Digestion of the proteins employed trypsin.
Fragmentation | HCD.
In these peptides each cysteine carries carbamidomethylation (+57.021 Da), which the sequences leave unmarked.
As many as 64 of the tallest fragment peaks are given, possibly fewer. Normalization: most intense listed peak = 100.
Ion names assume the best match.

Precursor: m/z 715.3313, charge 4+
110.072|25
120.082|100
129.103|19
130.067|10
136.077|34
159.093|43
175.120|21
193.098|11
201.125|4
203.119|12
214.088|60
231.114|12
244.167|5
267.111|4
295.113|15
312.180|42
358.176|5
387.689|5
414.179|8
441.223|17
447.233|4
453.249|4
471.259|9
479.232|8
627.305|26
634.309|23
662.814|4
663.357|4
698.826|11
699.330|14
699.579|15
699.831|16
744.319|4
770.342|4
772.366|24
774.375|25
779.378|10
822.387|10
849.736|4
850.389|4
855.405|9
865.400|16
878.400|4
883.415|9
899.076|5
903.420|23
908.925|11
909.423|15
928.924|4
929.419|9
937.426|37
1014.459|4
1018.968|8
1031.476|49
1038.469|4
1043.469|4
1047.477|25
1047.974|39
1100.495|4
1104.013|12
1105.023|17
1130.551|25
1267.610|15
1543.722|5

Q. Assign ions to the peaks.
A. 175.120: y1 | 312.180: y2 | 441.223: y3 | 627.305: y4 | 774.375: y5 | 387.689: y5^2+ | 903.420: y6 | 1031.476: y7 | 1130.551: y8 | 1267.610: y9 | 634.309: y9^2+ | 698.826: y10^2+ | 1543.722: y11 | 772.366: y11^2+ | 865.400: y12^2+ | 908.925: y13^2+ | 937.426: y14^2+ | 1018.968: y15^2+ | 1047.477: y16^2+ | 1104.013: y17^2+ | 855.405: y20^3+ | 295.113: b2 | 822.387: b7 | 1014.459: y7-NH3 | 928.924: y14-NH3^2+ | 1038.469: y16-H2O^2+ | 231.114: b2-CH4SO | 699.330: parent-CH4SO^4+ | 267.111: internal-EH | 358.176: internal-NDK | 414.179: internal-FEH | 471.259: internal-NDKL | 110.072: immonium H | 120.082: immonium F | 136.077: immonium Y | 159.093: immonium W | 699.579: parent-CH4SO^4+ iso1 | 699.831: parent-CH4SO^4+ iso2 | 909.423: y13^2+ iso1 | 1047.974: y16^2+ iso1

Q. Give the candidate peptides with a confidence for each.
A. FM(+15.99)NDKLGYGSWFEHVQEFWEHR
Match probability: 99%

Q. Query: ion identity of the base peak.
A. m/z 120.082: immonium F, the immonium ion of phenylalanine.

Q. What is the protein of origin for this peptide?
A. Sulfotransferase 4A1 (SULT4A1, Q9BR01), residues 165 to 186.